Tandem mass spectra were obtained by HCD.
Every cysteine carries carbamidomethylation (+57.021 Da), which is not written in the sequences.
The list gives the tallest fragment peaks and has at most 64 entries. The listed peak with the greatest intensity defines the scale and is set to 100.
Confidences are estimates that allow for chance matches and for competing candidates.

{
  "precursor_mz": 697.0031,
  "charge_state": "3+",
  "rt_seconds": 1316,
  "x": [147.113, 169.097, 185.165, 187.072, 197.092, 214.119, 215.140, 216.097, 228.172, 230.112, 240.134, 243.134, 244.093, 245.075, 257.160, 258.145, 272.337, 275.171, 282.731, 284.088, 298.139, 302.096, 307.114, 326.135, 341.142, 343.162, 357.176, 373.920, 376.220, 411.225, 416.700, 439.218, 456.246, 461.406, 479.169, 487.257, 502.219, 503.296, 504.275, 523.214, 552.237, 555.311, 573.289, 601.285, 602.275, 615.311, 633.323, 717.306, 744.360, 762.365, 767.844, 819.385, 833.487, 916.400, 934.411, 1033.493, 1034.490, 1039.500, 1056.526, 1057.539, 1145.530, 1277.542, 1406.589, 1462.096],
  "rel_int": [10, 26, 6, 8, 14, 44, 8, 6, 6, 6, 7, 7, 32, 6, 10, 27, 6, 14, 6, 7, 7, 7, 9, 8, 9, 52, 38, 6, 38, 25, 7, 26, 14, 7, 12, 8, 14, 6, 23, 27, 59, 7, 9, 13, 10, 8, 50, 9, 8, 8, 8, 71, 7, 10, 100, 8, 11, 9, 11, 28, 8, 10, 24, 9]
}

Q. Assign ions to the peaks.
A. 147.113 y1 +K, 275.171 y2 +Q, 376.220 y3 +T, 504.275 y4 +Q, 633.323 y5 +E, 762.365 y6 +E, 819.385 y7 +G, 934.411 y8 +D, 1033.493 y9 +V, 1277.542 y11 +DE, 1406.589 y12 +E, 767.844 y13(2+) +K, 214.119 b2 +VN, 343.162 b3 +E, 456.246 b4 +L, 555.311 b5 +V, 1056.526 b9, 257.160 y2-18, 258.145 y2-17, 487.257 y4-17, 615.311 y5-18, 744.360 y6-18, 916.400 y8-18, 197.092 b2-17, 326.135 b3-17, 439.218 b4-17, 1039.500 b9-17, 187.072 int. GE, 215.140 int. EL-28, 216.097 int. NE-28, 228.172 int. VK, 230.112 int. QT, 243.134 int. EL, 244.093 int. NE, 245.075 int. ED, 284.088 int. DGE-18, 302.096 int. DGE, 357.176 int. NEL

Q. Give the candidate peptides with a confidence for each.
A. VNELVKEDEVDGEEQTQK
Confidence: almost certain

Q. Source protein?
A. Craniofacial development protein 1 (CFDP1, Q9UEE9), residues 30 to 47.